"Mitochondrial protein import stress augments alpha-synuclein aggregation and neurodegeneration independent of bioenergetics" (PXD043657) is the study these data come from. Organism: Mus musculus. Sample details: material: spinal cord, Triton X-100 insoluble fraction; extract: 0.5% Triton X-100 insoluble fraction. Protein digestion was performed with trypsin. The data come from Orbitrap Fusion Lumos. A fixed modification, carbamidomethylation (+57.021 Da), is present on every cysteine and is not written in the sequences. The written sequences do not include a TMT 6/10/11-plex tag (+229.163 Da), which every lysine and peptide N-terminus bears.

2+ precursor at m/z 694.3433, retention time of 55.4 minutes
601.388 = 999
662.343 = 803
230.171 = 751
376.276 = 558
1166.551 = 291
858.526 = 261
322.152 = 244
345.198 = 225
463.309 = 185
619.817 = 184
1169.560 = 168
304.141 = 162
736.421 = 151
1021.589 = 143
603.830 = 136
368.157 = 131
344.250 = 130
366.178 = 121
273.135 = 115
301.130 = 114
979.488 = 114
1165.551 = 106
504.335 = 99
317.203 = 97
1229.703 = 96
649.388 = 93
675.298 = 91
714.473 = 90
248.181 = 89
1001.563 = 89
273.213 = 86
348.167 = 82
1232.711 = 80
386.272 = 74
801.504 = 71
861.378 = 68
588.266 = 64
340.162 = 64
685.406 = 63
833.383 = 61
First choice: DM[Oxidation]CSWSK
Posterior probability: 99%
Modified residues: oxidation on M2
Molecular formula: C53[13C]8H96N12[15N]2O18S2
Theoretical neutral mass: 1386.6678 Da
Precursor mass error: +3.1 ppm
Explained intensity: 42%
Cleavages seen: 5 of 6
From protein: Unconventional myosin-Va (Myo5a, Q99104)
Taxon: Mus musculus
Measured neutral mass: 1386.672 Da
Interpreted peaks: 376.276 y1; 463.309 y2; 649.388 y3; 736.421 y4; 345.198 b1; 979.488 y6-CH4SO; 588.266 b3-CH4SO; 675.298 b4-CH4SO; 861.378 b5-CH4SO; 317.203 a1; 662.343 prec-CH4SO++; 230.171 tag ion